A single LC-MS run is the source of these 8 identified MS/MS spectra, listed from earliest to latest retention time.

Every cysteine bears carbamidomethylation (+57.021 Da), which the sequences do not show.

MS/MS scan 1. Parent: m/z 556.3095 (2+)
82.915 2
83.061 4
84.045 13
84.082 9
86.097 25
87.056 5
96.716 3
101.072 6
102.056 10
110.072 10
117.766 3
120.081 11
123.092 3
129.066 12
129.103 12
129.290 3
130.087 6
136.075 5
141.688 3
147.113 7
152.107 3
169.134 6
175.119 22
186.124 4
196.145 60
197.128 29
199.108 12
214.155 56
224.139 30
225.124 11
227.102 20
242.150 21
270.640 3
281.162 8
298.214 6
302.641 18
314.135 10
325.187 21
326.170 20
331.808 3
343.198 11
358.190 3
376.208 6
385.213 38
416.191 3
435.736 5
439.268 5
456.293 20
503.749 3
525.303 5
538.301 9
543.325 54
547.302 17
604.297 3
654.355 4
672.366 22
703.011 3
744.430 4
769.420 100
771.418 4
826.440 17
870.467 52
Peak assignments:
  769.420 y7
  214.155 a2
  543.325 y5
  870.467 y8
  385.213 y7++
  224.139 b2-H2O
  86.097 L/I immonium
  672.366 y6
  175.119 y1
  325.187 b3-H2O
  242.150 b2
  227.102 int(PE)
  456.293 y4
  326.170 b3-NH3
  547.302 parent-H2O++
  84.045 E-H2O immonium
  199.108 int(TP)
  225.124 b2-NH3
  343.198 b3
  102.056 E immonium
  314.135 int(PES)
  101.072 a1
  376.208 y7-H2O++
  439.268 y4-NH3
  435.736 y8++
  654.355 y6-H2O
Leading candidate: QITPESPIAR (99%)
Error: +1.0 ppm

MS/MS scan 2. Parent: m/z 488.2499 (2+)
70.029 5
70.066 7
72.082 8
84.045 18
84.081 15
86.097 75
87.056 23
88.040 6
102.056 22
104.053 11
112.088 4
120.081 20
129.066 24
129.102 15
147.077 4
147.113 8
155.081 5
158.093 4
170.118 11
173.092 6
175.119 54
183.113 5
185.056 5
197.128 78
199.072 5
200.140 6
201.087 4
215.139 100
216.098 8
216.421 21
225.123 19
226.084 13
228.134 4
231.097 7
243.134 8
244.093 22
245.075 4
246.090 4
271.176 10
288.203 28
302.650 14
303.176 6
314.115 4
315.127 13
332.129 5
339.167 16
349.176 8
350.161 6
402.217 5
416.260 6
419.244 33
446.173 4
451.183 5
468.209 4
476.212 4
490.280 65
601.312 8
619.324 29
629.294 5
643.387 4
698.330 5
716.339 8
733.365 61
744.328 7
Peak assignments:
  215.139 a2
  86.097 L/I immonium
  490.280 y4
  733.365 y6
  175.119 y1
  419.244 y3
  619.324 y5
  288.203 y2
  87.056 N immonium
  244.093 int(NE)
  102.056 a1
  225.123 b2-H2O
  84.045 E-H2O immonium
  339.167 b3-H2O
  315.127 int(NEA)
  226.084 int(NE-H2O)
  104.053 M immonium
  271.176 y2-NH3
  601.312 y5-H2O
  216.098 int(NE-CO)
  716.339 y6-NH3
  243.134 b2
  200.140 int(IN-CO)
  173.092 int(EA-CO)
  402.217 y3-NH3
  332.129 int(EAM)
  468.209 b4-H2O
  112.088 R-NH3 immonium
  446.173 int(NEAM)
  314.115 int(EAM-H2O)
  158.093 y1-NH3
  228.134 int(IN)
  201.087 int(EA)
Leading candidate: EINEAMLR (99%)
Error: -0.3 ppm

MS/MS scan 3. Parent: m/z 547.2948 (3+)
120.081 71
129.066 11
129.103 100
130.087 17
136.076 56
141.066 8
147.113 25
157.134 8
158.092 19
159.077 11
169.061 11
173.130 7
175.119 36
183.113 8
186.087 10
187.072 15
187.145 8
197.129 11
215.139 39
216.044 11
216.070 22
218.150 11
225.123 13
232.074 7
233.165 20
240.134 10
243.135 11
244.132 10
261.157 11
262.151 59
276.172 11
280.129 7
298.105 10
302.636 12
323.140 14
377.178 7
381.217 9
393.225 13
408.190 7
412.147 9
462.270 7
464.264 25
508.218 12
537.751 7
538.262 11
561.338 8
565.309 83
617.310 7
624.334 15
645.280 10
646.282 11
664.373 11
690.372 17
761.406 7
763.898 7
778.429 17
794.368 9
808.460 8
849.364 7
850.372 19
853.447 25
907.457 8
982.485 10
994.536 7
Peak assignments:
  129.103 y1-H2O
  120.081 F immonium
  136.076 Y immonium
  147.113 y1
  233.165 a2
  130.087 y1-NH3
  690.372 y12++
  624.334 y5
  261.157 b2
  218.150 y2
  381.217 y3
  808.460 y7
  994.536 y9
  763.898 y13++
  617.310 y11-H2O++
Leading candidate: IFKEQGEALDKYAK (99%)
Error: +0.5 ppm

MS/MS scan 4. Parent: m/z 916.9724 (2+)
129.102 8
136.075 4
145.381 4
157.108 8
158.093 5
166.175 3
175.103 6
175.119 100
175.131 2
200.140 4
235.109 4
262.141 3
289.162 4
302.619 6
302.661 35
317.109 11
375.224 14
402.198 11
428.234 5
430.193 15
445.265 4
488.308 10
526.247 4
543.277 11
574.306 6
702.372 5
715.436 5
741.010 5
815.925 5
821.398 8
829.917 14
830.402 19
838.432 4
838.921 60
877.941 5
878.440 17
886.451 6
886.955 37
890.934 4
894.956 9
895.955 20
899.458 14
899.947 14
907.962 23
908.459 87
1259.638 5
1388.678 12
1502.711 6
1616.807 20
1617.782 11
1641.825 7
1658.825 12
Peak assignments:
  175.119 y1
  908.459 parent-NH3++
  838.921 y14++
  907.962 parent-H2O++
  830.402 y14-NH3++
  829.917 b14++
  1658.825 b14
  1388.678 b12
  157.108 y1-H2O
  821.398 b14-NH3++
  1502.711 b13
  574.306 y4
  1259.638 b11
  158.093 y1-NH3
  445.265 y3
Leading candidate: RFAAINLENTEENRR (90%)
Error: +0.7 ppm

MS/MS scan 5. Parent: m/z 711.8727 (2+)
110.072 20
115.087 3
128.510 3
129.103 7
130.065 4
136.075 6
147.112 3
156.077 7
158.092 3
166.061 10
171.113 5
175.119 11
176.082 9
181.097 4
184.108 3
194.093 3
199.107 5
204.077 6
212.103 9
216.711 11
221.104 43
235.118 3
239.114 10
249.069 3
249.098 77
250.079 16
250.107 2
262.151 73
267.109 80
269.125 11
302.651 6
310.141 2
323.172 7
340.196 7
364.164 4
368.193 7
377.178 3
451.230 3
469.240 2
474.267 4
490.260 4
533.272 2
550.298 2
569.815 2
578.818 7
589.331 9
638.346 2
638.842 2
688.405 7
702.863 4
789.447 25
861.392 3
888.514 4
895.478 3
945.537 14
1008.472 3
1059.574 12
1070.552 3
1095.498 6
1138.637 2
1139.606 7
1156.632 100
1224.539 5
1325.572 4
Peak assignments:
  1156.632 y11
  267.109 b2
  249.098 b2-H2O
  262.151 y2
  789.447 y7
  110.072 H immonium
  945.537 y9
  1059.574 y10
  175.119 y1
  269.125 int(PNG)
  239.114 a2
  212.103 int(PN)
  589.331 y5
  688.405 y6
  1139.606 y11-NH3
  368.193 int(PNGV)
  578.818 y11++
  702.863 parent-H2O++
  888.514 y8
  490.260 y4
  364.164 b3
  158.092 y1-NH3
  377.178 y3
  235.118 int(HP)
  184.108 int(PN-CO)
  638.842 y12-NH3++
  569.815 y11-H2O++
  638.346 y12-H2O++
  469.240 int(PNGVT)
Leading candidate: EHPNGVTVVLDSR (99%)
Error: +3.2 ppm
Apparently also in the isolation window: PTESFEEEGLER (2+), giving b2 199.107, y4 474.267, y7 861.392, y9 1095.498, y10 1224.539

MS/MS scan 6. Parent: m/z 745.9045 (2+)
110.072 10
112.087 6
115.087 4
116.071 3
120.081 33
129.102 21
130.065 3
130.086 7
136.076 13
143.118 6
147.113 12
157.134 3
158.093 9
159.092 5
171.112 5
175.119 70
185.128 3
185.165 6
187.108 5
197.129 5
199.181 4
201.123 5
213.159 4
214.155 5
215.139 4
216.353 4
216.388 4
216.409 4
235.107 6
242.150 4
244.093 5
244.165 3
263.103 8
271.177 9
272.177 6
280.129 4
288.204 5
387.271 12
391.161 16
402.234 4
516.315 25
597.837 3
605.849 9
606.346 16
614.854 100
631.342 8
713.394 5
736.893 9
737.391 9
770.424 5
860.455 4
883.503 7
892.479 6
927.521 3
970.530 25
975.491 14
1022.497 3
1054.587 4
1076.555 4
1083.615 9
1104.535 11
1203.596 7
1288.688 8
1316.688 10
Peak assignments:
  614.854 y10++
  175.119 y1
  120.081 F immonium
  970.530 y8-NH3
  516.315 y4
  606.346 y10-NH3++
  391.161 b3
  975.491 b8
  387.271 y3
  1104.535 b9
  1316.688 b11
  737.391 parent-NH3++
  1083.615 y9-NH3
  271.177 y2-NH3
  158.093 y1-NH3
  605.849 y10-H2O++
  736.893 parent-H2O++
  1288.688 a11
  263.103 b2
  631.342 y5
  1203.596 b10
  883.503 y7-NH3
  185.165 int(VL-CO)
  112.087 R-NH3 immonium
  235.107 a2
  288.204 y2
  244.093 int(DQ)
  214.155 int(QL-CO)
  201.123 int(LS)
  242.150 int(QL)
  213.159 int(VL)
  860.455 b7
Leading candidate: FDQLSLRDEVLR (99%)
Error: +3.7 ppm

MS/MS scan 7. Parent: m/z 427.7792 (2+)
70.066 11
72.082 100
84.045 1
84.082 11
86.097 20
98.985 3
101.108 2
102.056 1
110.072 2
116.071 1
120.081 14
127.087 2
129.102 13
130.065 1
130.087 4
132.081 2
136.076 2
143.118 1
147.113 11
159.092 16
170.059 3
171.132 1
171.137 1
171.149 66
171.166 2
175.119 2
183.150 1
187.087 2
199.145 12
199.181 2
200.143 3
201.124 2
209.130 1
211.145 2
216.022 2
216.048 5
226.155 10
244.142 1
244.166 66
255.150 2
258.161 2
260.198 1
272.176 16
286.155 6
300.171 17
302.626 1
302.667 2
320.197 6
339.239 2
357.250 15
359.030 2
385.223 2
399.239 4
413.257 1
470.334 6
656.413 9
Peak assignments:
  72.082 V immonium
  244.166 y2
  171.149 a2
  86.097 L/I immonium
  300.171 int(WI)
  159.092 W immonium
  272.176 int(WI-CO)
  357.250 y3
  129.102 y1-H2O
  199.145 b2
  84.082 K-NH3 immonium
  147.113 y1
  70.066 P immonium
  226.155 y2-H2O
  656.413 y5
  286.155 int(VW)
  470.334 y4
  320.197 y5-NH3++
  130.087 y1-NH3
  399.239 int(VWI)
  258.161 int(VW-CO)
  211.145 int(LP)
  339.239 y3-H2O
  101.108 K immonium
  385.223 b3
  183.150 int(LP-CO)
  413.257 int(WIL)
Leading candidate: VVWILPK (99%)
Error: +1.5 ppm

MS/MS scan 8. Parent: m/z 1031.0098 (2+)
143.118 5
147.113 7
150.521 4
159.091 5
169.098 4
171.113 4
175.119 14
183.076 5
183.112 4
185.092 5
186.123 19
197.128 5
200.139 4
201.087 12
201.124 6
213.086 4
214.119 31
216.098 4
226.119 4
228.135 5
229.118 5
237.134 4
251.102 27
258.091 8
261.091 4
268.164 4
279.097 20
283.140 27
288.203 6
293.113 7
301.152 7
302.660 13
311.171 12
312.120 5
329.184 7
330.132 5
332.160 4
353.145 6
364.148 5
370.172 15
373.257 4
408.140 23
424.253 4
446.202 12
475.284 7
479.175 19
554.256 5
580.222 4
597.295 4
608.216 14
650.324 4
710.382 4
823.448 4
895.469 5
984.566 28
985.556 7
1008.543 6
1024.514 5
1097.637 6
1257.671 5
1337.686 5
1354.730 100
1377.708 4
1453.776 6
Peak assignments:
  1354.730 y11
  984.566 y8
  251.102 a2
  408.140 b3
  279.097 b2
  479.175 b4
  175.119 y1
  608.216 b5
  201.087 int(EA)
  258.091 int(PC)
  293.113 int(YE)
  1097.637 y9
  201.124 int(EV-CO)
  1453.776 y12
  1257.671 y10
  364.148 int(YEA)
  159.091 W immonium
  197.128 int(VP)
  1337.686 y11-NH3
  312.120 int(EAE-H2O)
  330.132 int(EAE)
  183.076 int(EA-H2O)
  229.118 int(EV)
  261.091 b2-H2O
  216.098 int(NT)
  373.257 y3
  580.222 a5
Leading candidate: DYEAEVPCLPNTWIVVR (99%)
Error: +0.6 ppm

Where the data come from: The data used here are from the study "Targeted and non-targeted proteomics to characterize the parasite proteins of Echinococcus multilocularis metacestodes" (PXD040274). Biological source: Echinococcus multilocularis. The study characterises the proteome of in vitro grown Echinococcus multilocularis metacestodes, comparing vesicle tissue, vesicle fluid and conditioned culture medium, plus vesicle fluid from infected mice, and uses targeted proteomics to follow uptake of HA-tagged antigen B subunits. Experimental condition: material: metacestode vesicle tissue; method: nanoLC C18, Q Exactive, data-dependent label-free. Digestion protease: trypsin. For these spectra the fragmentation method was HCD.